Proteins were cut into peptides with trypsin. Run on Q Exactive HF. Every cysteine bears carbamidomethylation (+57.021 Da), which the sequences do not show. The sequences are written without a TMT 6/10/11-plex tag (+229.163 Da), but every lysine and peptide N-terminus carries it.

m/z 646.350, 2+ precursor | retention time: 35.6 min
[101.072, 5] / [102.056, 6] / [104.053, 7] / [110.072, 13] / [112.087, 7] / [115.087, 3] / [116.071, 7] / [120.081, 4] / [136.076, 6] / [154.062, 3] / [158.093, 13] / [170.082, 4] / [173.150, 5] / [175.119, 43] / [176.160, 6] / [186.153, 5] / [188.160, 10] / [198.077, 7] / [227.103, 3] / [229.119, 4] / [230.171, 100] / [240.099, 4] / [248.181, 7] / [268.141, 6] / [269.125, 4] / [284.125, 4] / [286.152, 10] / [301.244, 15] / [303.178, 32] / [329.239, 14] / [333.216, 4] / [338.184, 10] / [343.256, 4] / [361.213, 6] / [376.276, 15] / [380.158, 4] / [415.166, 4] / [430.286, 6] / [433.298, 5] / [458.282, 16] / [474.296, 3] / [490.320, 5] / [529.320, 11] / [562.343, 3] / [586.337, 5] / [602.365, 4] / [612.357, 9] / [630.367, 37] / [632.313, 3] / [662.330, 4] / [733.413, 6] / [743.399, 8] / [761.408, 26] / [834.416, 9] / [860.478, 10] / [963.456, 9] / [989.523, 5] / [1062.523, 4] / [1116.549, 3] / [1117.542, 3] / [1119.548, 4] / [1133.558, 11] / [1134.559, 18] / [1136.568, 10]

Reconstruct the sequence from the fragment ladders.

With a charge of 2+, the precursor at m/z 646.350 amounts to 1290.685 Da as a neutral molecule.

The y series is read from the C-terminus and starts from water plus a proton (19.018):
y1 175.119: +156.101 = R
y2 303.178: +128.059 = Q
y 662.330: +359.152 = an open gap
y 834.416: +172.086 = tentatively A + T, order unknown
y 963.456: +129.040 = E
Remaining mass between the last y ion and MH+: 328.24 = V with the terminal +229.16

b series | from N-terminus | start H+ (1.007):
b1 329.239: +328.232 = V with the terminal +229.16
b2 458.282: +129.043 = E
b3 529.320: +71.038 = A
b4 630.367: +101.047 = T
b5 761.408: +131.041 = M
b6 860.478: +99.070 = V
b7 989.523: +129.045 = E
The last b ion falls 284.16 short of MH+ minus water, which corresponds to tentatively Q + R, order unknown

Match = VEATMVEQR, mass (calc.) = 1290.680 Da.

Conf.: 0.99
Peak assignments: 101.072 immonium Q; 102.056 immonium E; 104.053 immonium M; 112.087 immonium R-NH3; 158.093 y1-NH3; 175.119 y1; 229.119 int. VE; 230.171 cleaved tag; 286.152 y2-NH3; 301.244 a1; 303.178 y2; 329.239 b1; 430.286 a2; 458.282 b2; 529.320 b3; 612.357 b4-H2O; 630.367 b4; 662.330 y5; 733.413 a5; 743.399 b5-H2O; 761.408 b5; 834.416 y7; 860.478 b6; 963.456 y8; 989.523 b7